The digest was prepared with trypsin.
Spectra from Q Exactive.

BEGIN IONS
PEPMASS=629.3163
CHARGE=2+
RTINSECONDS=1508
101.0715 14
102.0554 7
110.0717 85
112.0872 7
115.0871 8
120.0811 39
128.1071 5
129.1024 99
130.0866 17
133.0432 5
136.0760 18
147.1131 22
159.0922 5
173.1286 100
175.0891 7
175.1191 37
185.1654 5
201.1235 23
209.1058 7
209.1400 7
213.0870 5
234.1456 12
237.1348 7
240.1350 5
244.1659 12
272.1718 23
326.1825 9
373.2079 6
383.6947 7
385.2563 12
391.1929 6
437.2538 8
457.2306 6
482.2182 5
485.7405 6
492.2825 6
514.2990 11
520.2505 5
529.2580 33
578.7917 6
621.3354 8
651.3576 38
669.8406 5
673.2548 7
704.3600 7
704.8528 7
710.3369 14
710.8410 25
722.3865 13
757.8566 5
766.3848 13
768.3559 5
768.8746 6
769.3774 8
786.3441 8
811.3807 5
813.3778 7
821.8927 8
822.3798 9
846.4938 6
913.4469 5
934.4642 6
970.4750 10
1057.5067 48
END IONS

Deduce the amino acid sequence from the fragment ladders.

The precursor ion at m/z 629.3163 carries charge 2+, so its neutral mass is 1256.618 Da.

From a start of water plus a proton (19.018), the y ions read from the C-terminal end:
y1 175.1191: +156.1013 = R
y2 272.1718: +97.0527 = P
y3 385.2563: +113.0845 = L/I
y4 514.2990: +129.0427 = E
y5 651.3576: +137.0586 = H
y6 766.3848: +115.0272 = D
y7 913.4469: +147.0621 = F
y8 970.4750: +57.0281 = G
y9 1057.5067: +87.0317 = S
Intact peptide (MH+) less the final y ion: 200.12 = a gap, perhaps L/I + S, or T + V

What the steps support is [gap 200.12]SGFDHELPR; they leave the rest open. L is written for L/I.

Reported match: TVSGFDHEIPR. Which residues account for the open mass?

TV accounts for the 200.12 gap (calc. 200.116).
Calculated mass 1256.615 Da; observed 1256.618 Da.

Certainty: 99%
Assigned peaks: 102.0554 imm(E), 110.0717 imm(H), 112.0872 imm(R-NH3), 120.0811 imm(F), 173.1286 a2, 175.1191 y1, 201.1235 b2, 272.1718 y2, 326.1825 y5++, 383.6947 y6++, 385.2563 y3, 457.2306 y7++, 485.7405 y8++, 514.2990 y4, 520.2505 y9-H2O++, 529.2580 y9++, 578.7917 y10++, 651.3576 y5, 766.3848 y6, 913.4469 y7, 970.4750 y8, 1057.5067 y9